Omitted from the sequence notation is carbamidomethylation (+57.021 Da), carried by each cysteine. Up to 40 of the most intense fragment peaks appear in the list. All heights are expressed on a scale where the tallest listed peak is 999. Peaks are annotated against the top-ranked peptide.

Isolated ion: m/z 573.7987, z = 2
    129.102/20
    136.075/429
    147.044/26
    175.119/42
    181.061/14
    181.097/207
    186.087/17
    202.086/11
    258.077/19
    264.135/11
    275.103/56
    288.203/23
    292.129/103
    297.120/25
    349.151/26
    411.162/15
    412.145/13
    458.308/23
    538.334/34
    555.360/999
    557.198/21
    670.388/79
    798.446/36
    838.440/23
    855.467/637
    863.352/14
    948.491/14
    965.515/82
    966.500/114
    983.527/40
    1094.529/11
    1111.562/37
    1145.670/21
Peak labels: 175.119 is y1+ +R | 288.203 is y2+ +L | 458.308 is y4+ +GL | 555.360 is y5+ +P | 670.388 is y6+ +D | 798.446 is y7+ +Q | 855.467 is y8+ +G | 983.527 is y9+ +Q | 292.129 is b2+ +YQ | 349.151 is b3+ +G | 538.334 is y5-NH3+ | 838.440 is y8-NH3+ | 965.515 is y9-H2O+ | 966.500 is y9-NH3+ | 275.103 is b2-NH3+ | 264.135 is a2+ | 186.087 is int. QG | 136.075 is immonium Y
Peptide call: YQGQDPGLLR [firm]
Elemental formula: C50H79N15O16
Precursor mass error: -0.1 ppm
Matched intensity: 86%
Backbone bonds with an ion: 8 of 9
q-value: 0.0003
Neutral mass: 1145.583 Da

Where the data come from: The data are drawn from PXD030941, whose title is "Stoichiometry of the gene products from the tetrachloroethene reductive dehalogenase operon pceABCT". Proteolytic enzyme: trypsin. For these measurements the instrument was Orbitrap Exploris 480.